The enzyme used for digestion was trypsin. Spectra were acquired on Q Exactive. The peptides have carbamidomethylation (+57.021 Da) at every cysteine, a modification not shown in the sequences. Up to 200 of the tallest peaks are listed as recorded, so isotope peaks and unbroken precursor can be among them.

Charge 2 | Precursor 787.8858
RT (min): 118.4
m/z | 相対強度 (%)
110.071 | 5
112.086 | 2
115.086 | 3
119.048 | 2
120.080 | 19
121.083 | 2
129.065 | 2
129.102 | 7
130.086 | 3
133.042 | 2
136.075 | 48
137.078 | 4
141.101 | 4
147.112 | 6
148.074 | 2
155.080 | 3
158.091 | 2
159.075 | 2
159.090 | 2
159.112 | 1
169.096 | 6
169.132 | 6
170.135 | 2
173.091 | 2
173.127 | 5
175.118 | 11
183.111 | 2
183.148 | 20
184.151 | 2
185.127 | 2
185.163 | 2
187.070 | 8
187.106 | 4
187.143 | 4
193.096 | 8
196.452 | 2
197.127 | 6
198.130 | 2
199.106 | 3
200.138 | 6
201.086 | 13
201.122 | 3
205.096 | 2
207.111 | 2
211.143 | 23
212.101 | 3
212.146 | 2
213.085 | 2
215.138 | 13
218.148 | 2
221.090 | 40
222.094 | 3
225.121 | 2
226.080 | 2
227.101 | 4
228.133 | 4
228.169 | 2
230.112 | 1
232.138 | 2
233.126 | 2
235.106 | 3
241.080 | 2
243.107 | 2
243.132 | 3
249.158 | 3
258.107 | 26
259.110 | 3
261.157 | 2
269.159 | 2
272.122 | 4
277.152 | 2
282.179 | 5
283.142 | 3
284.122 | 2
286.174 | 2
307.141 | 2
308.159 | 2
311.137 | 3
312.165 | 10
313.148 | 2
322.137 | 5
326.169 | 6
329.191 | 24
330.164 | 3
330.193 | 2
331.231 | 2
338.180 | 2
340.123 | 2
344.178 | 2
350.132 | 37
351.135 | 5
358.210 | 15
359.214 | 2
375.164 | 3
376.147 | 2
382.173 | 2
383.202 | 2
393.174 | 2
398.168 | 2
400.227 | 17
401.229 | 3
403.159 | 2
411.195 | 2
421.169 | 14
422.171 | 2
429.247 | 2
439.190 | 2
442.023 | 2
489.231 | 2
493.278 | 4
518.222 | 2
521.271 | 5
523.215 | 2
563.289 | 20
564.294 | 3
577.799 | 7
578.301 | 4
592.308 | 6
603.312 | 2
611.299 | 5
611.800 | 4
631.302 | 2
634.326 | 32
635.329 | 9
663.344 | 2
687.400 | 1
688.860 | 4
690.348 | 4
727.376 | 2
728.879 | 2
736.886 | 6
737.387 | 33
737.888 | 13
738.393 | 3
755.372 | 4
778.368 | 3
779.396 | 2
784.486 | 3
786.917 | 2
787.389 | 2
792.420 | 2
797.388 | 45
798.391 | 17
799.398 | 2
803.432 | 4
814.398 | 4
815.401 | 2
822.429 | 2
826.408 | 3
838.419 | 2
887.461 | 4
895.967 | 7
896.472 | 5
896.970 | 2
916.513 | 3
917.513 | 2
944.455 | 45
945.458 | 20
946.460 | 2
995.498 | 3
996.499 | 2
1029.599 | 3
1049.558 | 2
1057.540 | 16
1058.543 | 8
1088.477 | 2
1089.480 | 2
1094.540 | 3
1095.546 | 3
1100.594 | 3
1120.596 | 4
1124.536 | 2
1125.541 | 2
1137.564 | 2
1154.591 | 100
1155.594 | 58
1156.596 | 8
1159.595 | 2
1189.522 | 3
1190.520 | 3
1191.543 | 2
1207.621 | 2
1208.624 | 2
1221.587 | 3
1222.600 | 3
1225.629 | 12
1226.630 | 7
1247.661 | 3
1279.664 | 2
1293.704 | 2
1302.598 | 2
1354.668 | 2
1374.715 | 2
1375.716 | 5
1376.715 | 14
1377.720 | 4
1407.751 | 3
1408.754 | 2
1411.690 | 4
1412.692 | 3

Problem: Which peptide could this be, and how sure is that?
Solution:
#1 YGEAPLFYAYAPGR [very high, 99%]

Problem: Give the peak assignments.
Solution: 175.118 y1+ +R, 232.138 y2+ +G, 329.191 y3+ +P, 400.227 y4+ +A, 563.289 y5+ +Y, 634.326 y6+ +A, 797.388 y7+ +Y, 944.455 y8+ +F, 1057.540 y9+ +L, 1154.591 y10+ +P, 577.799 y10++, 1225.629 y11+ +A, 1354.668 y12+ +E, 1411.690 y13+ +G, 221.090 b2+ +YG, 350.132 b3+ +E, 421.169 b4+ +A, 518.222 b5+ +P, 631.302 b6+ +L, 778.368 b7+ +F, 158.091 y1-NH3+, 312.165 y3-NH3+, 383.202 y4-NH3+, 1137.564 y10-NH3+, 403.159 b4-H2O+, 193.096 a2+, 322.137 a3+, 393.174 a4+, 603.312 a6+, 141.101 internal-AP-CO, 155.080 internal-PG, 159.075 internal-GE-CO, 169.096 internal-AP, 173.091 internal-EA-CO, 183.148 internal-PL-CO, 187.070 internal-GE, 201.086 internal-EA, 207.111 internal-YA-CO, 211.143 internal-PL, 235.106 internal-YA, 258.107 internal-GEA, 261.157 internal-LF, 282.179 internal-APL, 283.142 internal-FY-CO, 311.137 internal-FY, 358.210 internal-PLF, 382.173 internal-FYA, 398.168 internal-YAY, 429.247 internal-APLF, 521.271 internal-PLFY, 592.308 internal-PLFYA, 755.372 internal-PLFYAY, 112.086 Imm-R-NH3, 120.080 Imm-F, 136.075 Imm-Y, 121.083 Imm-F 13C, 137.078 Imm-Y 13C, 184.151 internal-PL-CO 13C, 212.146 internal-PL 13C, 222.094 b2+ 13C, 259.110 internal-GEA 13C, 330.193 y3+ 13C, 351.135 b3+ 13C, 359.214 internal-PLF 13C, 401.229 y4+ 13C, 422.171 b4+ 13C, 564.294 y5+ 13C, 578.301 y10++ 13C, 635.329 y6+ 13C, 798.391 y7+ 13C, 799.398 y7+ 13C2, 945.458 y8+ 13C, 946.460 y8+ 13C2, 1058.543 y9+ 13C, 1155.594 y10+ 13C, 1156.596 y10+ 13C2, 1226.630 y11+ 13C, 1412.692 y13+ 13C

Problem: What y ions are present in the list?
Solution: y1, y2, y3, y4, y5, y6, y7, y8, y9, y10, y11, y12 and y13.